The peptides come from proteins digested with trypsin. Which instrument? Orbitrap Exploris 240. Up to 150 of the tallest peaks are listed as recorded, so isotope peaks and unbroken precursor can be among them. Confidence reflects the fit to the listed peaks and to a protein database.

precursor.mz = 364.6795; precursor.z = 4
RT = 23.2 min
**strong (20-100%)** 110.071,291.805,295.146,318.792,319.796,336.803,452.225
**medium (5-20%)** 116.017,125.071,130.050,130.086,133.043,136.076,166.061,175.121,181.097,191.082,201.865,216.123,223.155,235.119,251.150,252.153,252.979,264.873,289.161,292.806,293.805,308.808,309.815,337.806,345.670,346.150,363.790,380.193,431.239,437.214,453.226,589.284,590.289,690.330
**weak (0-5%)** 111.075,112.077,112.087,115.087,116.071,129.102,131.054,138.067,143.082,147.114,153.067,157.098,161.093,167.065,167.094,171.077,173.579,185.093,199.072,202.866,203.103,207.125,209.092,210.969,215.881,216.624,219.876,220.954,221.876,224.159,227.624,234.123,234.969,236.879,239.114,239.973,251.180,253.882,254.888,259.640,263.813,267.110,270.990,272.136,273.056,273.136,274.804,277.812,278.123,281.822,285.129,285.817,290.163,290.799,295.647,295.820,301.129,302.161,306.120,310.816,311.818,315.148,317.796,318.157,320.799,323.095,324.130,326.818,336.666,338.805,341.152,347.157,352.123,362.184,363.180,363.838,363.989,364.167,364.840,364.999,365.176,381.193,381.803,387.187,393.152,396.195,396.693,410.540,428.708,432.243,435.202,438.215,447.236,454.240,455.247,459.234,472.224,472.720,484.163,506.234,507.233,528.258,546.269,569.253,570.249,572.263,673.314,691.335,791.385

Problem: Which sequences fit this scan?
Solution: {"EPHISTTTHYNR": "99%"}

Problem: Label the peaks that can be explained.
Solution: immonium H at 110.071 | immonium H M+1 at 111.075 | immonium R-NH3 at 112.087 | immonium Y at 136.076 | b3-H2O++ at 173.579 | y1+ at 175.121 | b2-H2O+ at 209.092 | y2-NH3+ at 272.136 | y2+ at 289.161 | y2+ M+1 at 290.163 | y4++ at 295.146 | y4++ M+1 at 295.647 | y5-H2O++ at 336.666 | y5++ at 345.670 | b3-H2O+ at 346.150 | b3-H2O+ M+1 at 347.157 | y6-H2O++ at 387.187 | y6++ at 396.195 | y6++ M+1 at 396.693 | y10+++ at 410.540 | y3-NH3+ at 435.202 | y3+ at 452.225 | y3+ M+1 at 453.226 | b4-H2O+ at 459.234 | b5-H2O+ at 546.269 | y4-NH3+ at 572.263 | y4+ at 589.284 | y4+ M+1 at 590.289 | y5-NH3+ at 673.314 | y5+ at 690.330 | y5+ M+1 at 691.335 | y6+ at 791.385

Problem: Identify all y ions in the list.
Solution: y1, y2, y3, y4, y5, y6 and y10.

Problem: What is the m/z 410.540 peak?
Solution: m/z 410.540 is identified as y10+++, representing the last 10 residues (HISTTTHYNR), charge 3+.

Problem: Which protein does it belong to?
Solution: Receptor-type tyrosine-protein phosphatase zeta (PTPRZ1, G1T4Z5), residues 435 to 446.